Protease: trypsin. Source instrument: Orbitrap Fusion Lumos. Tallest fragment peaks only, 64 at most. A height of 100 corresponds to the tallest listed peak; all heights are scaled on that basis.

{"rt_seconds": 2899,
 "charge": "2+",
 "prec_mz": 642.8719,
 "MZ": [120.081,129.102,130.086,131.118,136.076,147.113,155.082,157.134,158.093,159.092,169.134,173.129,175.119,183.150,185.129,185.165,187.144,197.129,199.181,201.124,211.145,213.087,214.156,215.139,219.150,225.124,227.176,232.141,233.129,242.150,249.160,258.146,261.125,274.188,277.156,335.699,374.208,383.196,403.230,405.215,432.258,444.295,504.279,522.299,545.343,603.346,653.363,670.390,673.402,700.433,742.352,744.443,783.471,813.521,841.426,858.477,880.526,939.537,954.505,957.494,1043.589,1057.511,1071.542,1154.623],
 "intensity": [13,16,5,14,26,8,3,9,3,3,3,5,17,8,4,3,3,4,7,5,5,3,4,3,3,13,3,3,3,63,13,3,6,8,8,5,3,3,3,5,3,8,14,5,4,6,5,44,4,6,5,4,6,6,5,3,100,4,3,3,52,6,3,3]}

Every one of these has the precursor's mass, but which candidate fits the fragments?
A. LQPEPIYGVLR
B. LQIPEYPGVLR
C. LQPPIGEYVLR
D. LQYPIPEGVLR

Candidate D.

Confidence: confident
Peak identities: imm. Y (136.076) | y_1-NH3 (158.093) | y_1 (175.119) | internal PI-CO (183.150) | internal PI (211.145) | a_2 (214.156) | b_2-NH3 (225.124) | internal YP-CO (233.129) | b_2 (242.150) | internal YP (261.125) | y_6²⁺ (335.699) | internal YPI (374.208) | internal PEGV (383.196) | b_3 (405.215) | y_8-NH3²⁺ (432.258) | y_4 (444.295) | y_9²⁺ (522.299) | y_6-NH3 (653.363) | y_6 (670.390) | y_7 (783.471) | y_8 (880.526) | y_9 (1043.589) | y_10-NH3 (1154.623)